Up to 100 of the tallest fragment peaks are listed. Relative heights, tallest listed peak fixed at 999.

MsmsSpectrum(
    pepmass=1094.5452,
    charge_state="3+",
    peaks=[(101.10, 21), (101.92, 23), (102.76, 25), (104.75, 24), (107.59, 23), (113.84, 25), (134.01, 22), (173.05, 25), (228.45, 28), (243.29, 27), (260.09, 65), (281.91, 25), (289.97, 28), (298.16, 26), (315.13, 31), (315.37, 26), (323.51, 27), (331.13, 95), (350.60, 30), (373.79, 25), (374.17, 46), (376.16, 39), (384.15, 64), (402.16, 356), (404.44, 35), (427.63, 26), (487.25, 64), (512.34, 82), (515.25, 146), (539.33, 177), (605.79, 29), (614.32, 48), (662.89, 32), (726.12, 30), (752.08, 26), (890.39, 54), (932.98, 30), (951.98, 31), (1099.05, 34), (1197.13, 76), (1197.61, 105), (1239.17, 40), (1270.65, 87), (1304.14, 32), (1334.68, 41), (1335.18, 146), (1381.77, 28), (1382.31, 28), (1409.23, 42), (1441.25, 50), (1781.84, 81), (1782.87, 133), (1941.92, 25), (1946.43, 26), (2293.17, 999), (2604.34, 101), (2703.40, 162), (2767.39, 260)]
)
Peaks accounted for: y(5) = 539.33, y(15) = 1781.84, y(18) +PGK[TMT6plex] = 2293.17, y(22) = 2767.39, b(3) +SGD = 260.09, b(4) +A = 331.13, b(5) +A = 402.16, b(6) +I = 515.25, b(7) +V = 614.32, b(9) +EM[Oxidation] = 890.39, b(16)++ = 951.98, y(21)-CH4SO = 2604.34, y(22)-CH4SO = 2703.40, b(5)-H2O = 384.15, a(5) = 374.17, a(6) = 487.25, internal GDAA = 315.13, internal VEM[Oxidation] = 376.16, internal PGK[TMT6plex] = 512.34
Putative IDs:
#1 SGDAAIVEM[Oxidation]VPGK[TMT6plex]PMC[Propionamide]VESFSQYPPLGR - 90%
Chemical formula: C141[13C]4H230N35[15N]O44S3; Calculated mass: 3280.6133 Da; Precursor error: +0.1 ppm; Bonds covered: 10 of 27; Protein: Elongation factor 1-alpha 2 (Eef1a2, P62631); Residues: 396-423; Species: Mus musculus; Observed mass: 3280.614 Da; Residues the ladder does not order: S1-D3, E8-M9, P11-K13, P14-C16, V17-Y23, P24-R28

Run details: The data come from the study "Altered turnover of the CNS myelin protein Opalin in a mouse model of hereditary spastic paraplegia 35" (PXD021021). This one is from Mus musculus. Sample details: material: brain myelin; mixed conditions: wild type and FA2H knockout at 6, 13 and 17 months. Protein digestion was performed with trypsin. Note that the instrument was LTQ Orbitrap Velos. Note that fragments of known charge are reported as if singly charged.